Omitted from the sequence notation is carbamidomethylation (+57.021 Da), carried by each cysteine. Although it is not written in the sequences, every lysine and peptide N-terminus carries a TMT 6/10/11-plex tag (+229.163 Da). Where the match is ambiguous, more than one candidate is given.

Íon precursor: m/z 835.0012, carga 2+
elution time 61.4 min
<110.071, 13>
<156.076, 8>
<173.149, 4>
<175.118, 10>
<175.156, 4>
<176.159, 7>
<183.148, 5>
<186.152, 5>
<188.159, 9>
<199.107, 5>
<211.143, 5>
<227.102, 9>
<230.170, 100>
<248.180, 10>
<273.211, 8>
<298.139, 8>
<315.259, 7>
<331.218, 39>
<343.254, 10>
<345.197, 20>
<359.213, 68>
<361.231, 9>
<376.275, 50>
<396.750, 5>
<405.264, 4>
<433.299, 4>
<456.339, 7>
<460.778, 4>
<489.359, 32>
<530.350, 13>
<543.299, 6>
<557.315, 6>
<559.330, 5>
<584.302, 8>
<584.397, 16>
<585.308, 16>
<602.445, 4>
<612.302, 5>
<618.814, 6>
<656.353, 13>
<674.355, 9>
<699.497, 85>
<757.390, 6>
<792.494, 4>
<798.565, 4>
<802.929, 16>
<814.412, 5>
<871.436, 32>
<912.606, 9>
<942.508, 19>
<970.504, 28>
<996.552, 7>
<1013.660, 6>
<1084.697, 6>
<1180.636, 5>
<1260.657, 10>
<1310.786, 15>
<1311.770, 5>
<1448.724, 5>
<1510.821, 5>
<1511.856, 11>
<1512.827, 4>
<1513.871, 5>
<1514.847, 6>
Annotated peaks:
| m/z | ion |
|---|---|
| 376.28 | y1+ |
| 489.36 | y2+ |
| 602.45 | y3+ |
| 699.50 | y4+ |
| 798.57 | y5+ |
| 912.61 | y7+ |
| 1013.66 | y8+ |
| 1084.70 | y9+ |
| 1310.79 | y11+ |
| 359.21 | b1+ |
| 585.31 | b3+ |
| 757.39 | b5+ |
| 814.41 | b6+ |
| 871.44 | b7+ |
| 970.50 | b8+ |
| 1180.64 | b10+ |
| 331.22 | a1+ |
| 557.32 | a3+ |
| 942.51 | a8+ |
| 183.15 | PI-CO internal |
| 199.11 | PE-CO internal |
| 211.14 | PI internal |
| 227.10 | PE internal |
| 298.14 | PEA internal |
| 230.17 | tag ion |
ID: EPEATGGVPILK (confident, 99%)
PTMs: only the fixed ones | Elemental formula: C70[13C]8H131N15[15N]2O22 | Monoisotopic mass: 1667.9864 Da | Mass error: +0.9 ppm | Share of listed intensity explained: 65% | Bonds covered: 10 of 11 | Measured neutral mass: 1667.988 Da | Specificity: one end was not made by the enzyme | Residues the ladder does not order: P2-E3

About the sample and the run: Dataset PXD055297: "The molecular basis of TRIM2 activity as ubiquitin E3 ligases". The study covers Homo sapiens and Mus musculus. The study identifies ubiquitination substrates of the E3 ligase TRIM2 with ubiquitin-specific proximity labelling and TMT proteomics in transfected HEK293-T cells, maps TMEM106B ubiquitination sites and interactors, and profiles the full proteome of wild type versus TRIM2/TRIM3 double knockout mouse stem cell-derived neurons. Sample details: method: TMT isobaric labelling, high pH reversed-phase fractionation, nanoLC-MS/MS DDA; fraction: fraction 11. The protease used was trypsin. The technique used to fragment the peptides was HCD.